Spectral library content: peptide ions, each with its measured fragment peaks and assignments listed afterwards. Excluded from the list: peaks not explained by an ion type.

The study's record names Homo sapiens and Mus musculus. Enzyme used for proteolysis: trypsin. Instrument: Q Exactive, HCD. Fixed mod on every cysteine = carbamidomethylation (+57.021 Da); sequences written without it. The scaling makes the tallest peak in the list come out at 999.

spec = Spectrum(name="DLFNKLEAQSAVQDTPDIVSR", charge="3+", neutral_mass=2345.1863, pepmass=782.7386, mz=[175.119, 201.124, 229.117, 343.159, 474.302, 564.790, 686.382, 787.432, 808.397, 860.457, 902.459, 931.488, 1013.494, 1030.520, 1129.586], intensity=[356, 454, 275, 182, 254, 237, 704, 630, 329, 282, 760, 182, 314, 999, 356], ion=["y1", "a2", "b2", "internal VQD", "y4", "b10-H2O^2", "y6", "y7", "y15^2", "b7", "y8", "b8", "y9-NH3", "y9", "y10"])
Posterior probability: 99%

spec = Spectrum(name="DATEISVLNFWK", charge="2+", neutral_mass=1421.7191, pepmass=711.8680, mz=[102.055, 120.081, 129.102, 130.086, 147.112, 159.077, 159.092, 187.071, 213.086, 231.098, 270.108, 288.119, 333.191, 399.151, 417.160, 480.257, 594.299, 707.383, 806.457, 893.486, 1006.571], intensity=[145, 476, 262, 197, 466, 509, 844, 751, 260, 668, 727, 534, 567, 739, 297, 224, 238, 578, 247, 999, 621], ion=["imm E", "imm F", "y1-H2O", "y1-NH3", "y1", "a2", "imm W", "b2", "internal TE-H2O", "internal TE", "b3-H2O", "b3", "y2", "b4-H2O", "b4", "y3", "y4", "y5", "y6", "y7", "y8"])
Posterior probability: 99%

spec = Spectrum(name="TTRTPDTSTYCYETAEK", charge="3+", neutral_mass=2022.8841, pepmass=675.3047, mz=[147.113, 443.226, 448.240, 577.283, 672.332, 740.346, 773.378, 842.403, 860.411, 900.376, 943.445, 961.458, 1063.441], intensity=[261, 247, 334, 332, 529, 815, 390, 308, 306, 999, 329, 409, 543], ion=["y1", "b4-NH3", "y4", "y5", "b6", "y6", "b7", "b8-H2O", "b8", "y7", "b9-H2O", "b9", "y8"])
Posterior probability: 99%

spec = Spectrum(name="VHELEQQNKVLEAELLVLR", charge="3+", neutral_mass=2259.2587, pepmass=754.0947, mz=[175.119, 237.135, 366.178, 553.787, 603.318, 613.440, 721.070, 736.364, 742.483, 813.528, 864.417, 942.565, 948.049, 978.457, 1004.070, 1012.579, 1055.648, 1106.554, 1154.719], intensity=[342, 893, 523, 170, 200, 203, 203, 259, 223, 439, 551, 661, 346, 196, 249, 532, 999, 178, 476], ion=["y1", "b2", "b3", "b9^2", "b10^2", "y5", "y18^3", "b6", "y6", "y7", "b7", "y8", "y16^2", "b8", "y17-NH3^2", "y17^2", "y9", "b9", "y10"])
Posterior probability: 99%